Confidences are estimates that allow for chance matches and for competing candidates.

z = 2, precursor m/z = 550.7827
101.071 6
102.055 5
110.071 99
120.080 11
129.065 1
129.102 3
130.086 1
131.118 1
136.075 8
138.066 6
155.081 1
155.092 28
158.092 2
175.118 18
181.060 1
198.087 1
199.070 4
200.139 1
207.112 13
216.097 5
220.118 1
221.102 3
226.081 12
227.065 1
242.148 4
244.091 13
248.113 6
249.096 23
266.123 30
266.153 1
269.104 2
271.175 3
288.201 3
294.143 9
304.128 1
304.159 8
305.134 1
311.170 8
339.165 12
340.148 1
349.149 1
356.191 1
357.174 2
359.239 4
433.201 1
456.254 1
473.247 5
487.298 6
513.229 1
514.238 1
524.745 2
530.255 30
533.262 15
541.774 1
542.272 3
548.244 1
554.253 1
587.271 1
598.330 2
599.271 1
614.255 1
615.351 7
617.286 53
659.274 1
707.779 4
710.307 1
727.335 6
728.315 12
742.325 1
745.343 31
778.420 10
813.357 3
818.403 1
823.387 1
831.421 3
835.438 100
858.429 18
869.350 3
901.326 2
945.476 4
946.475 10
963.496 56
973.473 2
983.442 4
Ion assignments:
mz,ion
175.118,y1 +R
288.201,y2 +L
359.239,y3 +A
487.298,y4 +Q
615.351,y5 +Q
778.420,y6 +Y
835.438,y7 +G
963.496,y8 +Q
266.123,b2 +HQ
742.325,b6
813.357,b7 +A
158.092,y1-NH3
271.175,y2-NH3
598.330,y5-NH3
818.403,y7-NH3
946.475,y8-NH3
248.113,b2-H2O
249.096,b2-NH3
305.134,b3-H2O
541.774,p-H2O^2
542.272,p-NH3^2
349.149,internal QGY
101.071,imm. Q
110.071,imm. H
136.075,imm. Y
Match: HQGYQQALR
Conf.: almost certain
Could also be: none in contention
Precursor mass error: -1.3 ppm
Bonds covered: 8 of 8
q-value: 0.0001
Protein match: HTH-type transcriptional repressor CytR (VC_2677, Q9KNQ4)
Residues: 195-203
Order not fixed by the main ion series: none

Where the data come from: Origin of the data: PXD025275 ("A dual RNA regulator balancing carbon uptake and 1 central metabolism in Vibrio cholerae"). The sample was taken from Vibrio cholerae O1 biovar El Tor str. N16961. Experimental condition: material: cell lysate immunoprecipitate; genotype: wild type with SPA-tagged vcdP over-expression plasmid; treatment: anti-FLAG pull-down; medium: LB; time: mid-log phase. Protease: trypsin. The mass spectrometer used was Q Exactive Plus, with HCD as the fragmentation method.